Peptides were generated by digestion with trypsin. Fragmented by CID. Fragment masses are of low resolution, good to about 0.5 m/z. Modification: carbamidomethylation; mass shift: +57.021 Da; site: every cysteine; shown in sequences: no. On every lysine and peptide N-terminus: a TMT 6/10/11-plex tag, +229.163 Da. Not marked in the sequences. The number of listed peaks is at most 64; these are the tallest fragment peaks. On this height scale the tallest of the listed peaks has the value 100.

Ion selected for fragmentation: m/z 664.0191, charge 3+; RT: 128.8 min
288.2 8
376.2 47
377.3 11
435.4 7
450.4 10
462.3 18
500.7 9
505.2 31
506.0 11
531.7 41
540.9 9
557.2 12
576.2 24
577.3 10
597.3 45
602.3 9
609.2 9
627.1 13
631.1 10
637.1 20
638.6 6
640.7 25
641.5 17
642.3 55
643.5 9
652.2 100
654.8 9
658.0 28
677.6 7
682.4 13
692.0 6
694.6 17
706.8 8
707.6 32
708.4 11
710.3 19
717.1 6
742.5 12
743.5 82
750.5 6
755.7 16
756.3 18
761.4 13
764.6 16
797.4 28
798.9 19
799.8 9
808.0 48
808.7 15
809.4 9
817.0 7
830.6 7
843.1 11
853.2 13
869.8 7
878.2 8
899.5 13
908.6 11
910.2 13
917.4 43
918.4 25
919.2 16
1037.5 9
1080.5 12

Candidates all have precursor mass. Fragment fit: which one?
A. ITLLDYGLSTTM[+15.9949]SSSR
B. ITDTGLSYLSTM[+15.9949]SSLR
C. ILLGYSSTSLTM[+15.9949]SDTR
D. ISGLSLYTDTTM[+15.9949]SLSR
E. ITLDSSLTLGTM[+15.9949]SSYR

B, namely ITDTGLSYLSTM[+15.9949]SSLR. How many b and y ions does each candidate match? 2 for A, 11 for B, 1 for C, 4 for D and 3 for E.

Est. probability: 0.99
Assigned peaks:
642.3,b4-H2O
597.3,b9^2
917.4,b7
531.7,b8-H2O^2
797.4,y7
918.4,b7 isotope
710.3,y6
462.3,y4
808.7,b13^2
899.5,b7-H2O or b15-H2O^2
1080.5,b8
908.6,b15^2
843.1,b14-H2O^2
540.9,b8^2
609.2,y5
288.2,y2
830.6,b6